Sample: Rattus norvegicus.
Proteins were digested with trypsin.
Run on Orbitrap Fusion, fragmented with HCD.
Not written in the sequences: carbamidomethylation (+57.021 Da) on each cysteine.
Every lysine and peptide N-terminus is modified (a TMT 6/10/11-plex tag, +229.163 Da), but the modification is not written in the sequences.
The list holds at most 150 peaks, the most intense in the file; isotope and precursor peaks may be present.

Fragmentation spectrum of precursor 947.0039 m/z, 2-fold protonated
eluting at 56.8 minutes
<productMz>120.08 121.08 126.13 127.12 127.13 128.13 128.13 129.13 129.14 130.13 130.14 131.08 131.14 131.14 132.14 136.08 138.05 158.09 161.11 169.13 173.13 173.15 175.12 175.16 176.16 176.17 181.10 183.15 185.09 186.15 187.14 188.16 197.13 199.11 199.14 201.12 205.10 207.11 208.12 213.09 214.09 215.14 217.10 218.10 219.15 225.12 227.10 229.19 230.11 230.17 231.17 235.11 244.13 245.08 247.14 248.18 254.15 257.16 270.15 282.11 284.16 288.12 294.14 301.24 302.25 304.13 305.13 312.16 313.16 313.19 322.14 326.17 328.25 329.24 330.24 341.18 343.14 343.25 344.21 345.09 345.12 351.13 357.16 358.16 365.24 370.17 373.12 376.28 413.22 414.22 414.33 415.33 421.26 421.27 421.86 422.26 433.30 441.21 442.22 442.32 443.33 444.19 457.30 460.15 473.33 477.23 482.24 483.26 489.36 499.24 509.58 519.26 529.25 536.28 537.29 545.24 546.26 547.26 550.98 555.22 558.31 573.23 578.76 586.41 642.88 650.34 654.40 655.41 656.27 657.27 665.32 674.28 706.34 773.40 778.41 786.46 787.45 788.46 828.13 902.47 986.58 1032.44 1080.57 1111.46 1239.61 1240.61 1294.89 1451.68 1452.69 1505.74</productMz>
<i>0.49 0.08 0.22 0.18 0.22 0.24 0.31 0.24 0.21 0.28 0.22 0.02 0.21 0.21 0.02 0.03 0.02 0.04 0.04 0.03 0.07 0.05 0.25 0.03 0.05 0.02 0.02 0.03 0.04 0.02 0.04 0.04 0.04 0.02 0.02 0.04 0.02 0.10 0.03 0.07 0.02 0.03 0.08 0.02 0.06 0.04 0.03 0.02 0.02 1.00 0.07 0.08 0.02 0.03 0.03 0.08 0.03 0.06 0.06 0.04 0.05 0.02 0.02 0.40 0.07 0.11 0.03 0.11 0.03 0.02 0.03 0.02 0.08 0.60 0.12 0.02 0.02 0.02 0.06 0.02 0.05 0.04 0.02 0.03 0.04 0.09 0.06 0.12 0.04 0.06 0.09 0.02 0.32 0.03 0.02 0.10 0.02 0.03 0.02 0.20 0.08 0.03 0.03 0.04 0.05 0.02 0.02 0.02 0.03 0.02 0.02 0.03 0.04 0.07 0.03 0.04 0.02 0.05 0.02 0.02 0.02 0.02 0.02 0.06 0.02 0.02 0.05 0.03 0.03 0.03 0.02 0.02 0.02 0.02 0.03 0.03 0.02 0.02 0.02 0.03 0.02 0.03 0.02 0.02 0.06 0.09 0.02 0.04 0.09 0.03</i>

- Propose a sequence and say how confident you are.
  VIPDCSLTLEDFVR
Match confidence: 0.99

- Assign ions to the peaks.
  tag ion 230.17, b1 329.24, imm F 120.08, a1 301.24, y3 421.26, reporter 128.13, reporter 130.13, y1 175.12, reporter 129.13, reporter 128.13, reporter 127.13, reporter 130.14, reporter 126.13, reporter 129.14, reporter 131.14, reporter 131.14, b2 442.32, reporter 127.12, b1 M+1 330.24, y3 M+1 422.26, a2 414.33, b2 M+1 443.33, imm F M+1 121.08, a1 M+1 302.25, tag ion M+1 231.17, y4 536.28, internal-PDC 373.12, y10 1239.61, y2-NH3 257.16, b4 654.40, internal-PDCS 460.15, y12 1451.68, y1-NH3 158.09, y4-NH3 519.26, internal-LED 358.16, y4 M+1 537.29, b4 M+1 655.41, y6 778.41, internal-IPD 326.17, a2 M+1 415.33, y5 665.32, reporter M+1 132.14, internal-PDCSLT 674.28, internal-PDCSL 573.23

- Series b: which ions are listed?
  b1, b2 and b4.

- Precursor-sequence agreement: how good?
  The error is +0.8 ppm relative to the theoretical m/z of 947.0031.